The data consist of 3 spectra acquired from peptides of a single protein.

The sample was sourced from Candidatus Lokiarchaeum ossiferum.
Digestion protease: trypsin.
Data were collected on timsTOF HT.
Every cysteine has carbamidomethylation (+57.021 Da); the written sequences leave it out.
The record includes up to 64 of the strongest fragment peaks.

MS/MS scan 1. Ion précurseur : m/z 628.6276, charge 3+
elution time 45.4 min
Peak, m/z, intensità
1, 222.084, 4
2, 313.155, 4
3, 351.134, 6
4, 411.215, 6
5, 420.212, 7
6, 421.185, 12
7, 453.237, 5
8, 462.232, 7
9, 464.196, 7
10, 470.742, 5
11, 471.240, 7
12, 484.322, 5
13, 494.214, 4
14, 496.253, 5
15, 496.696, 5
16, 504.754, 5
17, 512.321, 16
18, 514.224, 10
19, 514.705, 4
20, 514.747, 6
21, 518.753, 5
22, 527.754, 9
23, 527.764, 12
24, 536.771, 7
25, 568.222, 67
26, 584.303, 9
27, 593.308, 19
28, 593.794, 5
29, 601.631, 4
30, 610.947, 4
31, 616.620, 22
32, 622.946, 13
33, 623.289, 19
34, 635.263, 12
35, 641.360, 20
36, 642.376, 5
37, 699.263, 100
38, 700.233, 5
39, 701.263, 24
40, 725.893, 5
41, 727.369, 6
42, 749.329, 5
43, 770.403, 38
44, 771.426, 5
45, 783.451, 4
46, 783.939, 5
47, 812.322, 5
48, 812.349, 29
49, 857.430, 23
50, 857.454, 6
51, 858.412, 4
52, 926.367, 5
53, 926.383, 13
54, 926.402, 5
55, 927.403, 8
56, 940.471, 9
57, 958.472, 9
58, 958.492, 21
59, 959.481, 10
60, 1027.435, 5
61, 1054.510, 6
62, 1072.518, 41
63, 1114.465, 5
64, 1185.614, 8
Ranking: {"ERLIEESTNLMM(ox)DMR": "fairly high, 90%", "ERLIEESTNLMMDM(ox)R": "very low, 5%"}
Fragment matches for the first candidate:
y5: 699.263
y4: 568.222
b9: 1072.518
b6: 770.403
y6: 812.349
b7: 857.430
b8: 958.492
b5: 641.360
b10^2+: 593.308
b4: 512.321
y7: 926.383
parent-NH3^3+: 622.946
y3: 421.185
b9-H2O^2+: 527.764
y5-CH4SO: 635.263
y8^2+: 514.224
b10-H2O^2+: 584.303
b8-H2O: 940.471
b10: 1185.614
b8-NH3^2+: 471.240
b9^2+: 536.771
b7-H2O^2+: 420.212
b9-H2O: 1054.510
y8: 1027.435
b8-H2O^2+: 470.742
y9: 1114.465
a4: 484.322

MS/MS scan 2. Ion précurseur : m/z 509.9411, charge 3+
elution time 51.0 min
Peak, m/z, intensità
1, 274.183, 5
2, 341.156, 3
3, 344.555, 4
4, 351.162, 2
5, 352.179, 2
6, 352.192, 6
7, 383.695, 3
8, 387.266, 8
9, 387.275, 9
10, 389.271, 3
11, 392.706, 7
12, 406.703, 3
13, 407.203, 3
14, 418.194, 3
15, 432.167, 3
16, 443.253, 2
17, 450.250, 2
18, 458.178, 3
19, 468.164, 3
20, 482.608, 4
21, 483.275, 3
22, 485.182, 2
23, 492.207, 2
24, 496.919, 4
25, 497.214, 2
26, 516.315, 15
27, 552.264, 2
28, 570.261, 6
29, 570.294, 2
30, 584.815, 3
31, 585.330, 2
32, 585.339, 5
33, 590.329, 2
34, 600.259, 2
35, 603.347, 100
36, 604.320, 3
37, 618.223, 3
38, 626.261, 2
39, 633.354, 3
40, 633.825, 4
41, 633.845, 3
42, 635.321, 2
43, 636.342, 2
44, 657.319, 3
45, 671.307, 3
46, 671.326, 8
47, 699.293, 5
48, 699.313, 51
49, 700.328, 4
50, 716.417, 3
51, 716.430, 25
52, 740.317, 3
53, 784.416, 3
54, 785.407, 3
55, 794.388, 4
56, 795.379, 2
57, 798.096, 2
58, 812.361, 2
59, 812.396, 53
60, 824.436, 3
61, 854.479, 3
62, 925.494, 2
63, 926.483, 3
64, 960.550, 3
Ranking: {"TIHAM(ox)ELISELVR": "high, 99%"}
Fragment matches:
y5: 603.347
b7: 812.396
b6: 699.313
y6: 716.430
y4: 516.315
y3: 387.275
y5-H2O: 585.339
b7-H2O: 794.388
b7^2+ 13C: 407.203
b7^2+: 406.703
b6-H2O^2+: 341.156
b5-H2O: 552.264
internal ELIS: 443.253
internal HAM(ox)E: 485.182

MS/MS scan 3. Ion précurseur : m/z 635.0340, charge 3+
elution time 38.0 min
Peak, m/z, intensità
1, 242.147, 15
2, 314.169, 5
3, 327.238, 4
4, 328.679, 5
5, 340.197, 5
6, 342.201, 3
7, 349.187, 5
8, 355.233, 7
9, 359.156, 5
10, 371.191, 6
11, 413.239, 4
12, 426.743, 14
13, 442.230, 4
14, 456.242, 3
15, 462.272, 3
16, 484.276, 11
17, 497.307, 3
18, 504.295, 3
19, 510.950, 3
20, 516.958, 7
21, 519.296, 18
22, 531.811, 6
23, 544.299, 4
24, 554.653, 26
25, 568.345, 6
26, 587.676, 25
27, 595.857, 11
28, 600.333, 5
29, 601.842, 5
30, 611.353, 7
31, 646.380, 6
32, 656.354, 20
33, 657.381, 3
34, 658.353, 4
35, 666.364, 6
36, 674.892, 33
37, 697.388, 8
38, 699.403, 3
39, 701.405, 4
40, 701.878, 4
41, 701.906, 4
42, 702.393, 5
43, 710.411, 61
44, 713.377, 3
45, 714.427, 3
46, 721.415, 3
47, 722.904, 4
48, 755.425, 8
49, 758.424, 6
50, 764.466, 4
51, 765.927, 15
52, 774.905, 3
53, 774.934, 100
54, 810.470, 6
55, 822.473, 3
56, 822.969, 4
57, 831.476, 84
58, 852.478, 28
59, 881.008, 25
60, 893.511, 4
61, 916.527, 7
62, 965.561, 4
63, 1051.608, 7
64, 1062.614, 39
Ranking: {"AAVIEAGTKPLPVHGIMAK": "high, 99%"}
Fragment matches:
y15^2+: 774.934
y16^2+: 831.476
y14^2+: 710.411
y10: 1062.614
y13^2+: 674.892
y8: 852.478
y16^3+: 554.653
y17^3+: 587.676
y17^2+: 881.008
y6: 656.354
y5: 519.296
y15-H2O^2+: 765.927
b3: 242.147
y8^2+: 426.743
y11^2+: 595.857
b5: 484.276
y7: 755.425
y18^2+: 916.527
b4: 355.233
y18^3+: 611.353
b11: 1051.608
y10^2+: 531.811
internal IEAG: 371.191
y12^2+: 646.380
y3: 349.187
y6^2+: 328.679
internal EAGT: 359.156
internal IEA: 314.169
y16-NH3^2+: 822.969
y14-NH3^2+: 701.906
internal AVIE: 413.239
y9: 965.561
y14-H2O^2+: 701.405
a4: 327.238
b8: 713.377
internal PVHGI: 504.295
internal VIE: 342.201
y4: 462.272
b15^2+: 721.415
y16-H2O^2+: 822.473

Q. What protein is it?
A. Dihydromethanophenazine:CoB--CoM heterodisulfide reductase subunit D (NEF87_004857, A0ABY6HYH4).

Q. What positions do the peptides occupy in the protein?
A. AAVIEAGTKPLPVHGIMAK (122-140), TIHAMELISELVR (272-284), ERLIEESTNLMMDMR (319-333).

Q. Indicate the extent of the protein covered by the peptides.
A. They account for 47 of the protein's 469 residues (10%).